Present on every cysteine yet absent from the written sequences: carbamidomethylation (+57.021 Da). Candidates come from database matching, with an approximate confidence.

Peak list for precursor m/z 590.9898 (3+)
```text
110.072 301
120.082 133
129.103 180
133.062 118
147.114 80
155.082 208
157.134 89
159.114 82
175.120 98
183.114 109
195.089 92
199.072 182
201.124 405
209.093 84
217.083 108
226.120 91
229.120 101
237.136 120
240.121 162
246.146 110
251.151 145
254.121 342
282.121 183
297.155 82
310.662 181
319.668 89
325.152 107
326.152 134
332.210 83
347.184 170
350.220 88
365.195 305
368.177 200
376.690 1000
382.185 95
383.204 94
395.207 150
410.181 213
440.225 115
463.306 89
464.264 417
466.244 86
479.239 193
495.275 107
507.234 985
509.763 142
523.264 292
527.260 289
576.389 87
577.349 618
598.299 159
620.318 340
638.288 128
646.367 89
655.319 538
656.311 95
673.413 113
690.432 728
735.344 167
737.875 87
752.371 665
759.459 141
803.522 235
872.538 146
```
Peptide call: NIHVLLLSEPGASGHIN
Conf.: 99%
PTMs: none
Formula: C78H127N23O24
Bond coverage: 13 of 16
From protein: C2 domain-containing protein 2 (C2CD2, Q9Y426)
Location: 269-285
Organism: Homo sapiens
Residues whose order the peaks leave open: N1-H3, S8-E9
Annotated peaks: 133.062 = y1; 246.146 = y2; 383.204 = y3; 440.225 = y4; 527.260 = y5; 598.299 = y6; 655.319 = y7; 752.371 = y8; 376.690 = y8(2+); 365.195 = b3; 464.264 = b4; 577.349 = b5; 690.432 = b6; 803.522 = b7; 229.120 = y2-NH3; 638.288 = y7-NH3; 735.344 = y8-NH3; 368.177 = y8-NH3(2+); 347.184 = b3-H2O; 673.413 = b6-NH3; 872.538 = b8-H2O; 155.082 = internal PG; 183.114 = internal LS-H2O; 195.089 = internal GH; 199.072 = internal SE-H2O; 201.124 = internal LS; 217.083 = internal SE; 226.120 = internal PGA; 237.136 = internal HV; 251.151 = internal IH; 282.121 = internal SGH; 350.220 = internal IHV; 395.207 = internal SGHI; 463.306 = internal IHVL; 507.234 = internal PGASGH; 110.072 = imm H

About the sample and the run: The origin of the sample is Homo sapiens. Peptide fragmentation: HCD.